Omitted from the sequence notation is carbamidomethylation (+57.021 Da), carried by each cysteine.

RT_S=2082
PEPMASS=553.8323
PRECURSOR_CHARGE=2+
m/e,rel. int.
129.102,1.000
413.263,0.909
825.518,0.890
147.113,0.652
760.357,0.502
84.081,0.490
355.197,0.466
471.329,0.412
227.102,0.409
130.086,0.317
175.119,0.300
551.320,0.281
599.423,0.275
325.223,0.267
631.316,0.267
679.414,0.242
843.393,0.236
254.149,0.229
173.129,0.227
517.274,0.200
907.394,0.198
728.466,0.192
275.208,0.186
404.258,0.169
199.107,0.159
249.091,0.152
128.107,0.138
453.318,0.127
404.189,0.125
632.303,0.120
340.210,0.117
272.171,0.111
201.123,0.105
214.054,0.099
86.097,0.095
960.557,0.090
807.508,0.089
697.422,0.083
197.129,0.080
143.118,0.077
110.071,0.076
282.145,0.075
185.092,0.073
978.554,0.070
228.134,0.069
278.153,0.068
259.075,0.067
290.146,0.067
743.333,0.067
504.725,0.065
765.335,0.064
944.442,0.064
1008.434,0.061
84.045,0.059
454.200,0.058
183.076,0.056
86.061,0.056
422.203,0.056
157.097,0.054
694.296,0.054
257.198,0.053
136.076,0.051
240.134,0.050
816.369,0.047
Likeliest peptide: (-17.03)-QAVPEKPVKK (99%)
Modified residues: cyclisation to pyroglutamate on the N-terminus; Precursor error: +0.5 ppm; Species: Mus musculus; Neutral mass: 1105.650 Da; Order not shown by the fragments: Q1-A2, P7-V8
Peak labels: 129.102 is y1-H2O, 413.263 is y7²⁺, 825.518 is y7, 147.113 is y1, 84.081 is K-NH3 immonium, 355.197 is internal PEK, 471.329 is y4, 130.086 is y1-NH3, 551.320 is internal PEKPV, 599.423 is y5, 325.223 is internal KPV, 679.414 is internal PEKPVK, 254.149 is a3, 728.466 is y6, 275.208 is y2, 404.258 is y7-H2O²⁺, 453.318 is y4-H2O, 960.557 is b9, 807.508 is y7-H2O, 282.145 is b3, 84.045 is a1, 183.076 is b2, 257.198 is y2-H2O

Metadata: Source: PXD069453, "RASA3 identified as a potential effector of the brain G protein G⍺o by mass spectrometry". The material is from Mus musculus. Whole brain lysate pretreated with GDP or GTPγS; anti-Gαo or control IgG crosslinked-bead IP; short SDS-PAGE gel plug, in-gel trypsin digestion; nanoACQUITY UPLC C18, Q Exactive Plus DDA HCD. Sample details: material: whole brain lysate immunoprecipitate; treatment: anti-Gαo IP, GDP; dose: 100 µM nucleotide; extract: gel plug in-gel tryptic digest. Peptides were generated by digestion with trypsin. The instrument in this experiment was Q Exactive Plus.